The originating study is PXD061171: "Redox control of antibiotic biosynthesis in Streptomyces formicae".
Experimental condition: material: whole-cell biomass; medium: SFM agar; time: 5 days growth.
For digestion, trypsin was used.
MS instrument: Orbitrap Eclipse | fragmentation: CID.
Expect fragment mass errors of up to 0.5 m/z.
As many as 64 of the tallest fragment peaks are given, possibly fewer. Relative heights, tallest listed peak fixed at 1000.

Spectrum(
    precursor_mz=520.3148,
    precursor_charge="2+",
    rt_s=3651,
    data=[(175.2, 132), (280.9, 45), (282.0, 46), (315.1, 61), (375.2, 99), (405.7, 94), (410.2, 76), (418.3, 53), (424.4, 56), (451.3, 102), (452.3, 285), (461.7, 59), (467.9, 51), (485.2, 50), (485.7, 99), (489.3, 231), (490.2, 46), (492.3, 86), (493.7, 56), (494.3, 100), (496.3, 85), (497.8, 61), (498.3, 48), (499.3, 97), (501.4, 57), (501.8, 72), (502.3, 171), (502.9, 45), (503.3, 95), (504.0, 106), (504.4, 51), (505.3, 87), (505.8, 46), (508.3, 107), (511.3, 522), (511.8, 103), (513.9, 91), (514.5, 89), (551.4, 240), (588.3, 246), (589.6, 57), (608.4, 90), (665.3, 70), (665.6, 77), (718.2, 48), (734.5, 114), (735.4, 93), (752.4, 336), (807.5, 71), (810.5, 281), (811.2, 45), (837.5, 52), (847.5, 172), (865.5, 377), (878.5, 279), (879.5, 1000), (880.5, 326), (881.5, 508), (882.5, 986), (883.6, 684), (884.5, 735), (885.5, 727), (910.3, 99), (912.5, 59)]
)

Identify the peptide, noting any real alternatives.
1. (tmtpro)-FVGGSLR | 99%

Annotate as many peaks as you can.
175.2	y1
375.2	y3
424.4	a1
452.3	b1
489.3	y5
490.2	y5 M+1
511.3	precursor-H2O²⁺
551.4	b2
588.3	y6
608.4	b3
734.5	b5-H2O
752.4	b5
837.5	a6
847.5	b6-H2O
865.5	b6

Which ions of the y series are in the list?
y1, y3, y5 and y6.

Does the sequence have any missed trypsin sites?
None were missed.